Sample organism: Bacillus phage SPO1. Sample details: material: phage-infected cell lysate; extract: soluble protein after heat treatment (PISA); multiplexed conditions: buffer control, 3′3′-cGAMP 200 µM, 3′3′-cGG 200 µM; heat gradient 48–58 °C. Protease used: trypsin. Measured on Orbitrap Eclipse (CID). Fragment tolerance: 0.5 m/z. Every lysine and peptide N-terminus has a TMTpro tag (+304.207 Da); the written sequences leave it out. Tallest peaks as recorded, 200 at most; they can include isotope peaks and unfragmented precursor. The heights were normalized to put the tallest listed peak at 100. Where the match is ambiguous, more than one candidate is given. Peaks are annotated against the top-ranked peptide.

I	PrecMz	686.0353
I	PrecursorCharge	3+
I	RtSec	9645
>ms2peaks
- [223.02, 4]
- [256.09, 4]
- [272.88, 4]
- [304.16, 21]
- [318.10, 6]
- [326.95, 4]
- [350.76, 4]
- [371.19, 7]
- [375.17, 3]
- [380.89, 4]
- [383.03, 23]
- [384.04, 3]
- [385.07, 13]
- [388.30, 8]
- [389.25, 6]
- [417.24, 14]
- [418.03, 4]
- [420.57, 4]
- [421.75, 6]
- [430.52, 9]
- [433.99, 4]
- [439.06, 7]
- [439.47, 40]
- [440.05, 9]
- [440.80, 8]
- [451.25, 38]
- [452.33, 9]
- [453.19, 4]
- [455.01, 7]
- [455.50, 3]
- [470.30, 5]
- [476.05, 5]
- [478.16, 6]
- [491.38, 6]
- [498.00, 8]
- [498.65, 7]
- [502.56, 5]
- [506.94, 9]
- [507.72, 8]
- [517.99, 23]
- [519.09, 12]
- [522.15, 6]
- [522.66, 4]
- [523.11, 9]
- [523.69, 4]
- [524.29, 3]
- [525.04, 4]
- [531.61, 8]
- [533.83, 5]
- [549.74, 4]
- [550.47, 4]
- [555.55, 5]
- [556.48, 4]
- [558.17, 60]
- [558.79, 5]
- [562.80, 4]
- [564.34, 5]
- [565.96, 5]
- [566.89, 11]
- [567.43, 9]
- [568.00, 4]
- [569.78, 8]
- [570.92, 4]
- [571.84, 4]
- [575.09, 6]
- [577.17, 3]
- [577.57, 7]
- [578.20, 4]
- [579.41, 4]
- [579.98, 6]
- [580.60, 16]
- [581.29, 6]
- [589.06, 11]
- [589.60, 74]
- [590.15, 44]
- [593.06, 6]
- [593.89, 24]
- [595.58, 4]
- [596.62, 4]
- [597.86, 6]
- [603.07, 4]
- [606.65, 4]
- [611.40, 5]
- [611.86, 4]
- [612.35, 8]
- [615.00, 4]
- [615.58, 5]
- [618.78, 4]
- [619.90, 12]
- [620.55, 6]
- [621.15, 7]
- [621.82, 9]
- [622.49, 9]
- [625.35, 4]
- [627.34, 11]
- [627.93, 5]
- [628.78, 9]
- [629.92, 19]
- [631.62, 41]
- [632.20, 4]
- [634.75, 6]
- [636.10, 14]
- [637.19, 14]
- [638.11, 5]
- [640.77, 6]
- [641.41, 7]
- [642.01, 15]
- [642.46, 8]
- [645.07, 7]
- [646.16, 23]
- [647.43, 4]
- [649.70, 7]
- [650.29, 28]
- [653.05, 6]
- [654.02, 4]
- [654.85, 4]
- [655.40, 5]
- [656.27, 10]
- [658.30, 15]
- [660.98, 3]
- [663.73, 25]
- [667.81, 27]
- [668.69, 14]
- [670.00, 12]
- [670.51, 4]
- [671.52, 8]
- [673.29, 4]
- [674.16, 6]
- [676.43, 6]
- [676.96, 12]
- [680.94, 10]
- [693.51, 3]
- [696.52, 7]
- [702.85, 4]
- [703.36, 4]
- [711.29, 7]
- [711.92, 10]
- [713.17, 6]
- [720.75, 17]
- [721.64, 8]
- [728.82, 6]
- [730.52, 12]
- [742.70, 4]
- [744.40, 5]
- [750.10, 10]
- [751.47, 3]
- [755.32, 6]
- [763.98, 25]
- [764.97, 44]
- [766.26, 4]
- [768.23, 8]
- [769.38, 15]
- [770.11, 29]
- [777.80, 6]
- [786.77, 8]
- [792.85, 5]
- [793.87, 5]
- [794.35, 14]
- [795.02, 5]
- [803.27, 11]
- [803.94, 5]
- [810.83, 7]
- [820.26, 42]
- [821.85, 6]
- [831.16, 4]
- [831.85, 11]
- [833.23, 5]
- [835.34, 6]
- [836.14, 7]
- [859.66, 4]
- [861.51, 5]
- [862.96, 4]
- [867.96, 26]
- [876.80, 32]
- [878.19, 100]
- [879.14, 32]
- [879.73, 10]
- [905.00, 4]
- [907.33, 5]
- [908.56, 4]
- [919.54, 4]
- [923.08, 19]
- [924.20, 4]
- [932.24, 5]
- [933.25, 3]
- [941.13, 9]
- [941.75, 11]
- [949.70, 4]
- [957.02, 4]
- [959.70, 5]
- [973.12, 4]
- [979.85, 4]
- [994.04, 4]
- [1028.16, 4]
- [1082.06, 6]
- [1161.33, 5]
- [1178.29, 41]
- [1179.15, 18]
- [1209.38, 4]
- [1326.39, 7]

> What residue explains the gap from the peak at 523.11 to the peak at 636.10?
The step is 112.99; leucine or isoleucine (L/I) has residue mass 113.08 and matches it.

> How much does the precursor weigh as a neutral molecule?
The value is 2055.084 Da, the product of (m/z − 1.00728) and 3.

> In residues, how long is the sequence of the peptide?
15 residues long.

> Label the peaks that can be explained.
- 439.47: b5 2+
- 498.00: y8 2+
- 517.99: y4
- 523.11: b2
- 558.17: b8-H2O 2+
- 567.43: b8 2+
- 589.60: y10 2+
- 631.62: b9 2+
- 636.10: b3
- 646.16: y11 2+
- 680.94: y5
- 764.97: b4
- 770.11: b11 2+
- 794.35: y6 or y14-NH3 2+
- 820.26: b12 2+
- 876.80: b13 2+
- 878.19: b5
- 879.14: b5 iso1
- 923.08: y7
- 924.20: y7 iso1
- 941.75: b14 2+
- 1178.29: y10
- 1179.15: y10 iso1

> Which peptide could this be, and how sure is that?
1. M(ox)ALELPSAEIYTIER (confidence 0.99)

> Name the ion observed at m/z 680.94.
m/z 680.94 is labelled y5, which refers to the last 5 residues (YTIER), charge 1+.